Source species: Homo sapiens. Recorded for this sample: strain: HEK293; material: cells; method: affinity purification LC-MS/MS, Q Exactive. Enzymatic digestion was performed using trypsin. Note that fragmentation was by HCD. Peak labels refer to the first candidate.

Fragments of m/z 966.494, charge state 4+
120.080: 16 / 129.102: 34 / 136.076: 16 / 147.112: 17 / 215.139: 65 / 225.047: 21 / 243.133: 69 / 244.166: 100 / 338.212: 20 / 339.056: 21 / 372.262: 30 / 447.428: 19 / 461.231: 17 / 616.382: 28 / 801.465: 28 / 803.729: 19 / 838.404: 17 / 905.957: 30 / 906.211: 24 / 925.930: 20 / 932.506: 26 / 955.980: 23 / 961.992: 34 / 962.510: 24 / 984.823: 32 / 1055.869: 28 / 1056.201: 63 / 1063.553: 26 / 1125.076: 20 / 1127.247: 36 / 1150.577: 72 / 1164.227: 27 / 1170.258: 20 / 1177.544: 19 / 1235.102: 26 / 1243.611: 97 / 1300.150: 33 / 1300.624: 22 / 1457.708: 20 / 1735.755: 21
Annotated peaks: y2 at 244.166; b23++ at 1243.611; y10 at 1150.577; b2 at 243.133; a2 at 215.139; parent-NH3++++ at 961.992; y1-H2O at 129.102; b24++ at 1300.150; y3 at 372.262; y5 at 616.382; y7 at 801.465; b32+++ at 1164.227; b23-NH3++ at 1235.102; y8 at 932.506; y9 at 1063.553; b3-H2O at 338.212; y1 at 147.112
What it could be:
- EIIQDVTLHDLDVANARPQGGQDILSMMGQLMKPK picked at isotope +1 (likely)
Precursor neutral mass: 3861.947 Da (M+1 peak)